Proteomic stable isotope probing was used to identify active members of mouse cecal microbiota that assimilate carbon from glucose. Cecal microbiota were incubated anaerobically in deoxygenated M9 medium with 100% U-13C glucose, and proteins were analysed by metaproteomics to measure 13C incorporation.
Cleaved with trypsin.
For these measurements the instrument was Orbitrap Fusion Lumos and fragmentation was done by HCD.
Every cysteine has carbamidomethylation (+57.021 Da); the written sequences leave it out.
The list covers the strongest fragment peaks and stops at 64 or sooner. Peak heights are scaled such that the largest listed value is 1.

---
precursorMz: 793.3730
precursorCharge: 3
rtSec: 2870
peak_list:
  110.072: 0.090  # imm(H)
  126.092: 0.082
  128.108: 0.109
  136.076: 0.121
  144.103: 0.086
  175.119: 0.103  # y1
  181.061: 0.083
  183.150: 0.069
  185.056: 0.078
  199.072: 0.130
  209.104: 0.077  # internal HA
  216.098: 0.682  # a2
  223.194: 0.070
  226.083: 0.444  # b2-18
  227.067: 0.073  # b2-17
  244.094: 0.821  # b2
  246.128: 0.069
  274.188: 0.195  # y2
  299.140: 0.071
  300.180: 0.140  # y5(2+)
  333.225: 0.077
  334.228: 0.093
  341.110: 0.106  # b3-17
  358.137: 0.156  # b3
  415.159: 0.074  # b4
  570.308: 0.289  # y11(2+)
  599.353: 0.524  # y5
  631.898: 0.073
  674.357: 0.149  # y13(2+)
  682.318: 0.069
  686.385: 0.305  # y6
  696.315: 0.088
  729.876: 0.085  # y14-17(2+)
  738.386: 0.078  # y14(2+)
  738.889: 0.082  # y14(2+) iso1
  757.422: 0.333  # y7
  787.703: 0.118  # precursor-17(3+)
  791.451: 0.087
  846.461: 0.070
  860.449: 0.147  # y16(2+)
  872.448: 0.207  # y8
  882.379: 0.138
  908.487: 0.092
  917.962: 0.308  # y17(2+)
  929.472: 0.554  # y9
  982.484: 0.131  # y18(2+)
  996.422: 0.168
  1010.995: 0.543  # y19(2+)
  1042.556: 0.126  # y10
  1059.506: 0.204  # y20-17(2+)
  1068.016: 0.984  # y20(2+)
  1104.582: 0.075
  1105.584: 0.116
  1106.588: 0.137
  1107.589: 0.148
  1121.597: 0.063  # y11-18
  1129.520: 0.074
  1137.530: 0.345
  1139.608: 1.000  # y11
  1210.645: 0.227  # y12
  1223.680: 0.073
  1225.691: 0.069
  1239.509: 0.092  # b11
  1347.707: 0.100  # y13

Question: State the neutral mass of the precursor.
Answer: 2377.097 Da, found by subtracting 1.00728 from the m/z and multiplying the difference by 3.

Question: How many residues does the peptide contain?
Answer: It has 22 residues.

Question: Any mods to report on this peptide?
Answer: No, none.

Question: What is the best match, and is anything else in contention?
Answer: NENGEDMLQHAPLGDASPVEVR 99%

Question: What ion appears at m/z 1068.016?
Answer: The signal at m/z 1068.016 corresponds to y20(2+), namely the last 20 residues (NGEDMLQHAPLGDASPVEVR), charge 2+.

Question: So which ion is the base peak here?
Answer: Identity of m/z 1139.608: y11 - the last 11 residues (PLGDASPVEVR), charge 1+.

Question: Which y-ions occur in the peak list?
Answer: y1, y2, y5, y6, y7, y8, y9, y10, y11, y12, y13, y14, y16, y17, y18, y19 and y20.

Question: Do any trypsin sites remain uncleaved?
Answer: Missed cleavages: none.